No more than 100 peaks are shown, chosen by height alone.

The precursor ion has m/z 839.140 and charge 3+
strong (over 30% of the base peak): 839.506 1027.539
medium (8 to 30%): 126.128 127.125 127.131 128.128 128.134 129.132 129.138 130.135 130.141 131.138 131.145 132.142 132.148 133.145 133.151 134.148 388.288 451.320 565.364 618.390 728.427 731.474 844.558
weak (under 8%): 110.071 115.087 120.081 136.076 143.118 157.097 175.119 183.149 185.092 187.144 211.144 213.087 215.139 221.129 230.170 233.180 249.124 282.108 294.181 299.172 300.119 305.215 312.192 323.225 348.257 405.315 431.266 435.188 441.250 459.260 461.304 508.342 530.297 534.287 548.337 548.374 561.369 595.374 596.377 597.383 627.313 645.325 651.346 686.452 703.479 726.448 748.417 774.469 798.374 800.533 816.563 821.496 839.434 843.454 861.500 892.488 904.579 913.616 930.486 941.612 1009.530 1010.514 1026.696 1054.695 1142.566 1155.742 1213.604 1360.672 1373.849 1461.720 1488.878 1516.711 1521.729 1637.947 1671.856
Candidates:
1. K(+304.21)QGLLPLTFADPSDYNK(+304.21)	confident
Mods: a TMTpro tag on K1 and a TMTpro tag on K17; Elemental formula: C103[13C]14H185N23[15N]4O33; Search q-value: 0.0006; Protein match: Aconitate hydratase, mitochondrial (Aco2, Q9ER34); Taxon: Rattus norvegicus; Neutral mass: 2514.398 Da
Annotation:
  120.081 immonium F
  126.128 reporter ion
  127.125 reporter ion
  127.131 reporter ion
  128.128 reporter ion
  128.134 reporter ion
  129.132 reporter ion
  129.138 reporter ion
  130.135 reporter ion
  130.141 reporter ion
  131.138 reporter ion
  131.145 reporter ion
  132.142 reporter ion
  132.148 reporter ion
  133.145 reporter ion
  133.151 reporter ion
  134.148 reporter ion
  136.076 immonium Y
  157.097 PS-CO internal
  183.149 LP-CO internal
  185.092 PS internal
  187.144 LT-CO internal
  211.144 LP internal
  213.087 DP internal
  215.139 LT internal
  221.129 TF-CO internal
  249.124 TF internal
  282.108 DPS-H2O internal
  294.181 PLT-H2O internal
  299.172 QGL internal
  300.119 DPS internal
  305.215 whole tag
  312.192 PLT internal
  405.315 a1
  435.188 TFAD internal
  451.320 y1
  459.260 PLTF internal
  530.297 PLTFA internal
  548.337 y2-NH3
  561.369 b2
  565.364 y2
  618.390 b3
  645.325 PLTFAD internal
  703.479 a4
  728.427 y3
  731.474 b4
  816.563 a5
  843.454 y4
  844.558 b5
  913.616 a6
  930.486 y5
  941.612 b6
  1009.530 y6-H2O
  1010.514 y6-NH3
  1026.696 a7
  1027.539 y6
  1054.695 b7
  1142.566 y7
  1155.742 b8
  1213.604 y8
  1360.672 y9
  1373.849 b10
  1461.720 y10
  1488.878 b11
  1671.856 y12

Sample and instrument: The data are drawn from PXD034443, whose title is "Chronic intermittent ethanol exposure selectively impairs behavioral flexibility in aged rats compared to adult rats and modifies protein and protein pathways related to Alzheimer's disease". This sample is of Rattus norvegicus origin. Proteolytic enzyme: trypsin. Note that the instrument was Q Exactive HF.